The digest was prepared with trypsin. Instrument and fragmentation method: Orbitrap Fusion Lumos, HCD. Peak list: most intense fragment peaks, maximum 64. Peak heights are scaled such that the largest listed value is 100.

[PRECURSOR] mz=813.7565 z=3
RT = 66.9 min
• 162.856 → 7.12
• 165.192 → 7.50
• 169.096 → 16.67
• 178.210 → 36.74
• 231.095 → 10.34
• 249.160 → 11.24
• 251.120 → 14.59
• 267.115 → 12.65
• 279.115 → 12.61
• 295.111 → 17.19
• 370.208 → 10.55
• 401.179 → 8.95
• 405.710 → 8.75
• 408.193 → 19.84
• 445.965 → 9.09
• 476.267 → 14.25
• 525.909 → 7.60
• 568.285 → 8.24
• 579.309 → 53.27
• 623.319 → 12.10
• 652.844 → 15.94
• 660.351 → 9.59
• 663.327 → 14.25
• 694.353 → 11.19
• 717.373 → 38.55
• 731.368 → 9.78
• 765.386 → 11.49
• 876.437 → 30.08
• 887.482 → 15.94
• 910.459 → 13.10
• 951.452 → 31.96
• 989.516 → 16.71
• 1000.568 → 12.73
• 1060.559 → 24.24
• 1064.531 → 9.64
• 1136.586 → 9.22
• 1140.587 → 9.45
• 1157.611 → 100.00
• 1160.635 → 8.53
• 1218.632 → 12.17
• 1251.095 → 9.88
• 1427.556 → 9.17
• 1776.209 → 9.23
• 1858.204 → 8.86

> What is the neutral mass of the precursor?
2438.248 Da = 3 × (m/z − 1.00728).

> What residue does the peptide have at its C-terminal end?
K (lysine).

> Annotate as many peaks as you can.
ion	m/z
internal PA	169.096
a2	249.160
y11^2+	579.309
b5	623.319
y12^2+	652.844
y6	663.327
b6	694.353
b7	765.386
y8	876.437
b9	951.452
y9	989.516
y10	1060.559
b10	1064.531
y11-17	1140.587
y11	1157.611

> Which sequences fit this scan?
1. LYQFAAAGELAFPAINVNDSVTK, probability 0.99
Further peaks fit a co-eluting peptide: M(+15.99)FLSMLGIGPSKTEV [z=2] - b2 295.111, b3 408.193, y4 476.267, y6 660.351, y7 717.373, y9 887.482, y10 1000.568, y12 1218.632